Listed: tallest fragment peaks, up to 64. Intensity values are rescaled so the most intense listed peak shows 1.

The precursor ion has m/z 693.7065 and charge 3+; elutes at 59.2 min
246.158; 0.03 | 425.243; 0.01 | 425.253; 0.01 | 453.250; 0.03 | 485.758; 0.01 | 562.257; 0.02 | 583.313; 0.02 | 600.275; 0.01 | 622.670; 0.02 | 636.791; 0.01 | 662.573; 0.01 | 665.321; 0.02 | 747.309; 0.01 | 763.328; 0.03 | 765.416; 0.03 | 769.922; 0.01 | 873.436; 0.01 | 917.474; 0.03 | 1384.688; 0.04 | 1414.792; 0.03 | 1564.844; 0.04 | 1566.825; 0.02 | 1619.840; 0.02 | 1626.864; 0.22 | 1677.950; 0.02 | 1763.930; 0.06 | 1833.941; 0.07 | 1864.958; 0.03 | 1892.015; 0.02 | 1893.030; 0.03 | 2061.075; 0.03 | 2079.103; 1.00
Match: TLTHPN[Deamidated]GLVVERPVGFDAR [85%]
Monoisotopic mass: 2078.0909 Da
Precursor error: +3.3 ppm
Matched intensity: 80%
Bond coverage: 6 of 18
Precursor neutral mass: 2078.098 Da
Stretches of unproven order: T1-L2, G7-D17, A18-R19
Marked peaks: 246.158 [y(2)], 425.253 [a(4)], 453.250 [b(4)], 665.321 [b(6)], 765.416 [y(14)²⁺], 917.474 [b(17)²⁺], 1414.792 [y(13)], 1626.864 [y(15)], 1763.930 [y(16)], 1833.941 [b(17)], 1864.958 [y(17)], 2079.103 [precursor]

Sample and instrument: For digestion, trypsin was used. The mass spectrometer used for acquisition was timsTOF HT.